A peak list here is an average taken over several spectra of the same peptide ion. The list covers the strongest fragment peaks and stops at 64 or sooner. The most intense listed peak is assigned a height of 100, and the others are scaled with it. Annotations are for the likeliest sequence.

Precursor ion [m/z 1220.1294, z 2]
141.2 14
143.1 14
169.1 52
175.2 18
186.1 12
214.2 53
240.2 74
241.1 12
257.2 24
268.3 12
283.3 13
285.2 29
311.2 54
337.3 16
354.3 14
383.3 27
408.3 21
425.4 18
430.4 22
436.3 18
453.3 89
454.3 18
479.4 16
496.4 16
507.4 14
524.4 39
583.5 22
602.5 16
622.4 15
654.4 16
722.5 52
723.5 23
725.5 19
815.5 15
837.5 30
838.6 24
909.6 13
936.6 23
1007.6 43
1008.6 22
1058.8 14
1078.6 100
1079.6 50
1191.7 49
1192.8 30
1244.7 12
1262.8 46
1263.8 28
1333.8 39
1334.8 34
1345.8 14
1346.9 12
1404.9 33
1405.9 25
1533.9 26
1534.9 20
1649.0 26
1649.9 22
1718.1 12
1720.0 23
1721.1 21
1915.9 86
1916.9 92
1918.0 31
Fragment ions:
| m/z | ion |
|---|---|
| 1078.6 | y10+ |
| 1916.9 | y19+ iso1 |
| 453.3 | b6+ |
| 1915.9 | y19+ |
| 214.2 | b3+ |
| 722.5 | y6+ |
| 1079.6 | y10+ iso1 |
| 1191.7 | y11+ |
| 1262.8 | y12+ |
| 1007.6 | y9+ |
| 524.4 | b7+ |
| 1333.8 | y13+ |
| 1334.8 | y13+ iso1 |
| 1404.9 | y14+ |
| 837.5 | y7+ |
| 1192.8 | y11+ iso1 |
| 285.2 | b4+ |
| 1263.8 | y12+ iso1 |
| 1533.9 | y15+ |
| 1649.0 | y16+ |
| 1405.9 | y14+ iso1 |
| 257.2 | a4+ |
| 936.6 | y8+ |
| 723.5 | y6+ iso1 |
| 1720.0 | y17+ |
| 1649.9 | y16+ iso1 |
| 1008.6 | y9+ iso1 |
| 430.4 | y4+ |
| 1721.1 | y17+ iso1 |
| 1534.9 | y15+ iso1 |
| 425.4 | a6+ |
| 175.2 | y1+ |
| 436.3 | b6-NH3+ |
| 454.3 | b6+ iso1 |
| 496.4 | a7+ |
| 143.1 | b2+ |
| 354.3 | a5+ |
| 507.4 | b7-NH3+ |
| 1718.1 | b20+ |
| 268.3 | b4-NH3+ |
| 1244.7 | y12-H2O+ |
| 186.1 | a3+ |
Peptide call: AAAAPAAPVADEAAALAAVDYEALAR (firm)
Elemental formula: C107H171N29O36 | Stretches of unproven order: P5-A6, P8-V9, Y21-E22, A23-A25

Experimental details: Sampled organism(s): Zea mays. These are HCD spectra. MS2 resolution: low (0.5 m/z tolerance).